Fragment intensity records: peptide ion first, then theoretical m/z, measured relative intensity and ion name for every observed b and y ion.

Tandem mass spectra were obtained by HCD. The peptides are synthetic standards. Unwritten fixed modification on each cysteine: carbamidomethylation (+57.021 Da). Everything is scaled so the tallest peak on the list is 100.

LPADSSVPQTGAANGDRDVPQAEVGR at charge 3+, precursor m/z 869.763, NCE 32
175.119	1	y1
211.144	6	b2
282.181	3	b3
331.209	3	y3
397.208	4	b4
484.240	2	b5
563.802	3	y10^2
571.272	2	b6
670.341	3	b7
742.366	1	y14^2
756.400	3	y7
806.395	3	y16^2
855.468	5	y8
856.919	4	y17^2
920.948	2	y18^2
969.475	100	y19^2
1019.009	7	y20^2
1062.525	8	y21^2
1106.041	11	y22^2
1126.596	1	y10
1163.555	7	y23^2
1199.073	11	y24^2
1247.599	1	y25^2

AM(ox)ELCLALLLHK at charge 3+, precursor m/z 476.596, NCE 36
147.113	12	y1
219.080	30	b2
255.674	4	y4^2
284.172	100	y2
312.216	4	y5^2
347.734	2	y6^2
348.122	41	b3
397.256	42	y3
461.206	33	b4
484.292	3	y8^2
510.340	42	y4
621.237	24	b5
623.424	46	y5
694.461	39	y6
734.321	6	b6
805.358	2	b7
807.545	11	y7
967.576	8	y8
1080.660	2	y9

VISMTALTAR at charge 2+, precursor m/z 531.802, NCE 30
213.160	23	b2
300.192	10	b3
347.204	4	y3
460.288	6	y4
531.325	16	y5
632.373	24	y6
763.413	11	y7
850.445	100	y8
963.529	4	y9

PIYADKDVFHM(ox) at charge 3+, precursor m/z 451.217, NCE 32
166.053	75	y1
211.144	74	b2
303.112	100	y2
374.207	27	b3
396.689	10	y6^2
402.200	13	b7^2
445.245	11	b4
450.181	58	y3
451.735	4	b8^2
454.203	15	y7^2
489.721	24	y8^2
549.249	26	y4
560.271	19	b5
571.253	57	y9^2
627.795	7	y10^2
664.276	50	y5
792.371	12	y6
803.393	6	b7
902.462	3	b8
907.398	26	y7
978.435	27	y8
1141.498	6	y9

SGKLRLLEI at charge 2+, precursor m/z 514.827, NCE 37
132.102	56	y1
145.061	14	b2
261.145	6	y2
271.674	29	b5^2
273.156	6	b3
328.216	20	b6^2
384.758	17	b7^2
386.240	11	b4
442.800	6	y7^2
449.279	15	b8^2
471.311	6	y8^2
542.341	38	b5
643.414	56	y5
655.425	38	b6
756.498	100	y6
768.509	47	b7
884.593	18	y7
897.552	55	b8
941.614	10	y8

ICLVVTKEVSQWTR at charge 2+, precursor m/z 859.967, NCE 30
175.119	10	y1
274.122	90	b2
276.167	5	y2
387.206	98	b3
472.268	28	b8^2
486.274	38	b4
617.333	10	y10^2
666.867	25	y11^2
677.337	22	y5
723.409	11	y12^2
776.405	28	y6
803.424	38	y13^2
905.448	52	y7
943.528	7	b8
1033.542	39	y8
1134.590	100	y9
1233.659	78	y10
1332.727	29	y11
1445.811	27	y12

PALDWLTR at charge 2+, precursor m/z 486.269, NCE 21
169.097	63	b2
175.119	6	y1
276.167	8	y2
282.181	20	b3
389.251	9	y3
397.208	27	b4
402.224	2	y6^2
575.330	34	y4
583.287	4	b5
690.357	43	y5
696.372	4	b6
803.441	100	y6
874.478	48	y7

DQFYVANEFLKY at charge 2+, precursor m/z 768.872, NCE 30
182.081	2	y1
244.093	100	b2
310.176	26	y2
391.161	46	b3
423.260	6	y3
554.225	8	b4
570.329	7	y4
653.293	3	b5
699.371	3	y5
724.330	5	b6
813.414	8	y6
884.451	26	y7
967.416	3	b8
983.520	24	y8
1146.583	21	y9
1293.651	17	y10

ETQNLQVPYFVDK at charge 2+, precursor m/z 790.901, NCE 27
147.113	3	y1
231.098	2	b2
262.140	16	y2
359.156	3	b3
361.208	10	y3
473.199	6	b4
508.277	10	y4
586.283	13	b5
671.340	3	y5
675.856	3	y11^2
714.342	4	b6
768.393	100	y6
813.410	6	b7
867.461	36	y7
995.520	31	y8
1108.604	13	y9
1222.647	14	y10
1350.705	1	y11

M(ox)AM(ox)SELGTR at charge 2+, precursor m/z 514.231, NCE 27
175.119	12	y1
219.080	57	b2
276.167	9	y2
333.188	47	y3
366.115	32	b3
405.195	18	y7^2
440.713	17	y8^2
446.272	45	y4
453.147	3	b4
575.315	23	y5
582.190	5	b5
662.347	100	y6
695.274	4	b6
809.382	76	y7
880.419	23	y8

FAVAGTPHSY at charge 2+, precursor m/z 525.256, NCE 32
219.113	100	b2
318.181	19	b3
389.218	7	b4
406.172	16	y3
503.225	66	y4
661.294	28	y6
732.331	59	y7
831.400	37	y8
902.437	12	y9

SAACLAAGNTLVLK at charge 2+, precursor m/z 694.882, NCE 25
147.113	9	y1
159.076	7	b2
230.114	9	b3
260.197	17	y2
359.265	8	y3
390.144	18	b4
472.349	3	y4
503.228	17	b5
573.397	3	y5
574.265	16	b6
580.329	17	y11^2
615.847	6	y12^2
645.302	10	b7
687.440	6	y6
744.461	56	y7
815.499	71	y8
886.536	100	y9
917.415	1	b10
999.620	42	y10
1030.499	1	b11
1129.567	4	b12
1159.650	11	y11
1230.688	4	y12
1242.651	2	b13

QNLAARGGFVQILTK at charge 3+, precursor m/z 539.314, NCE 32
147.113	29	y1
243.109	11	b2
248.160	58	y2
356.193	4	b3
361.245	28	y3
474.329	20	y4
559.838	11	y10^2
571.807	2	b11^2
595.356	64	y11^2
602.387	23	y5
630.875	100	y12^2
687.417	48	y13^2
701.456	12	y6
744.438	18	y14^2
962.567	4	y9

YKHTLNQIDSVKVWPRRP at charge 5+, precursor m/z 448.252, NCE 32
116.071	12	y1
265.640	3	b4^2
272.172	3	y2
292.166	5	b2
322.182	3	b5^2
356.206	9	y5^2
375.561	21	y9^3
379.203	13	b6^2
405.740	36	y6^2
413.903	13	y10^3
429.224	8	b3
443.233	12	b7^2
451.598	4	y11^3
469.788	69	y7^2
519.322	18	y8^2
530.272	8	b4
532.299	8	y13^3
557.288	7	b9^2
562.838	45	y9^2
620.352	100	y10^2
643.356	9	b5
676.893	36	y11^2
740.923	7	y12^2
885.458	4	b7